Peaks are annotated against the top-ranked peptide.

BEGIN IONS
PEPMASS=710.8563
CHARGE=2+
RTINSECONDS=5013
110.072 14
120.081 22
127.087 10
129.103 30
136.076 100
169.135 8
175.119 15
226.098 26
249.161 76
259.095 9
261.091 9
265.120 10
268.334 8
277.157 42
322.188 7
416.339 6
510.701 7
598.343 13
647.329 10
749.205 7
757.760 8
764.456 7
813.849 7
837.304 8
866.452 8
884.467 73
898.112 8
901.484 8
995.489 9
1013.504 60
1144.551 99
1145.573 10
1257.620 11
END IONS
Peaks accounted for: 136.08 imm. Y, 1144.55 y9, 249.16 a2, 884.47 y7, 1013.50 y8, 277.16 b2, 120.08 imm. F, 175.12 y1, 598.34 y4, 1257.62 y10, 995.49 y8-H2O, 261.09 internal ME, 866.45 y7-H2O, 322.19 y2
Rank 1: YLMEGTQYLFR - very strong, 99%
Modified residues: none
Molecular formula: C66H97N15O18S
Error: +8.7 ppm
Explained intensity: 73%
From protein: Titin (TTN, A0ABM5EUM0)
Observed mass: 1419.698 Da

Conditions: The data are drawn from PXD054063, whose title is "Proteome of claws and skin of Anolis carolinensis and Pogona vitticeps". The study covers Anolis carolinensis and Pogona vitticeps. The study tests whether genes linked to claws (hair keratin homologs and epidermal differentiation complex genes EDYM1 and EDCCs) are expressed as proteins in lizard claws. Claws or claw-bearing toes and skin of the green anole and bearded dragon were compared by shotgun proteomics. The sample: material: back skin. The peptides come from proteins digested with trypsin. Setup: Orbitrap Exploris 480, HCD.